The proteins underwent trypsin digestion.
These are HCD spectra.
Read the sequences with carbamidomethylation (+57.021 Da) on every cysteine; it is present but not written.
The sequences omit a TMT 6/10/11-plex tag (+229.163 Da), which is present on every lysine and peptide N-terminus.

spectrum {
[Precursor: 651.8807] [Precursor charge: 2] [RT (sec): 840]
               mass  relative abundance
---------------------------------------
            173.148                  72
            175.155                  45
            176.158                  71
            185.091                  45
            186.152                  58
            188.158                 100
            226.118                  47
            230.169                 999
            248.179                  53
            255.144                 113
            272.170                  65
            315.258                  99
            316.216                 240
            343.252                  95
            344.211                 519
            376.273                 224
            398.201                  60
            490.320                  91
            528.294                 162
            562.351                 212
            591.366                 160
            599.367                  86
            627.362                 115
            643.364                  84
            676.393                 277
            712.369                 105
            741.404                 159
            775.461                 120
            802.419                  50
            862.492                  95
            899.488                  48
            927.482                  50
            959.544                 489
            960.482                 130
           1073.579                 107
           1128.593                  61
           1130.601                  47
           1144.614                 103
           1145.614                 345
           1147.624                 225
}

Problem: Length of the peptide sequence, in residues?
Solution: 7 residues.

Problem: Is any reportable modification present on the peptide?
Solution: Negative.

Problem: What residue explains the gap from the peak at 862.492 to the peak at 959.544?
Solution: Subtraction gives 97.052, which matches the residue mass of proline (P) (97.053).

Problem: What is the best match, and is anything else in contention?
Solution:
* NPSVNWK: 0.99

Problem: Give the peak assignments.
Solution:
376.273	y1
562.351	y2
676.393	y3
775.461	y4
862.492	y5
959.544	y6
344.211	b1
528.294	b3
627.362	b4
741.404	b5
927.482	b6
316.216	a1
599.367	a4
899.488	a6
643.364	p-NH3(2+)
185.091	internal PS
398.201	internal PSVN
230.169	whole tag